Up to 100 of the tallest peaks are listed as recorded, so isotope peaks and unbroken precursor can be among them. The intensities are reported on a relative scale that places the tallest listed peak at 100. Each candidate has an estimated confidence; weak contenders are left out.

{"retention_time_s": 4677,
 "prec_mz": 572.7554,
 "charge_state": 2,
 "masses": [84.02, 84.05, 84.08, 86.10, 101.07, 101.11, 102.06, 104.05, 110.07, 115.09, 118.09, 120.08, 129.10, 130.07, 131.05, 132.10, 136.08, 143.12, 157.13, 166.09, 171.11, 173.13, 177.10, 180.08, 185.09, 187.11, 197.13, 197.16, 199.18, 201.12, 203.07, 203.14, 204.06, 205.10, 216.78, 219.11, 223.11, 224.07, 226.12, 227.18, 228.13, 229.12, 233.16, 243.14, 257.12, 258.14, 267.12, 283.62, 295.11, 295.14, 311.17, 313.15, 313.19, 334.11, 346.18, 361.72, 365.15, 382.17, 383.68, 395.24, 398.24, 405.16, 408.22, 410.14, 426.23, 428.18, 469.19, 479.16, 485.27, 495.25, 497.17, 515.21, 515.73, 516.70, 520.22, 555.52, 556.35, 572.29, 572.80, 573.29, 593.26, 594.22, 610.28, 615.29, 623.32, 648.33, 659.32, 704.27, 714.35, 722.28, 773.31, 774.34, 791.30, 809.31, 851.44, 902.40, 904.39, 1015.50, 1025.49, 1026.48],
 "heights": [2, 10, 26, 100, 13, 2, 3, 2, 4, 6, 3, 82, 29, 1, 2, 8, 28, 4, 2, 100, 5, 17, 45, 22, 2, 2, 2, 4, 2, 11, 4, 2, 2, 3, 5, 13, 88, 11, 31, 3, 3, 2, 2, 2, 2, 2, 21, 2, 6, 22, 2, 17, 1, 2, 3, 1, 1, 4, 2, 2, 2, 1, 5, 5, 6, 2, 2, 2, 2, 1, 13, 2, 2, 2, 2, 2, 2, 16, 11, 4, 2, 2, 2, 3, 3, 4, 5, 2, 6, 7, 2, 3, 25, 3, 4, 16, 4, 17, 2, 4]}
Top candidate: YMDSPQSIGF (confidence 99%)
Modifications: none | Theoretical neutral mass: 1143.4907 Da | Matched intensity: 64% | Bonds covered: 8 of 9 | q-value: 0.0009 | Precursor neutral mass: 1143.496 Da
Peak assignments: 86.10 imm(L/I), 166.09 y_1, 223.11 y_2, 120.08 imm(F), 226.12 PQ internal, 136.08 imm(Y), 791.30 b_7-H2O, 295.14 SPQ-H2O internal, 267.12 a_2, 313.15 SPQ internal, 173.13 SI-CO internal, 497.17 b_4, 101.07 imm(Q), 201.12 SI internal, 84.05 imm(Q-NH3), 722.28 b_6, 295.11 b_2, 171.11 IG internal, 410.14 b_3, 143.12 IG-CO internal, 648.33 y_6, 904.39 b_8-H2O, 203.07 DS internal, 809.31 b_7, 205.10 y_2-H2O, 594.22 b_5, 104.05 imm(M), 334.11 MDS internal, 704.27 b_6-H2O, 428.18 DSPQ internal, 185.09 SP internal, 258.14 SIG internal, 479.16 b_4-H2O

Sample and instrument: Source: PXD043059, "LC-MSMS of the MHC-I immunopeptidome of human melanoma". Species: Homo sapiens. Prep note: protease digestion skipped. What were the spectra measured on? orbitrap.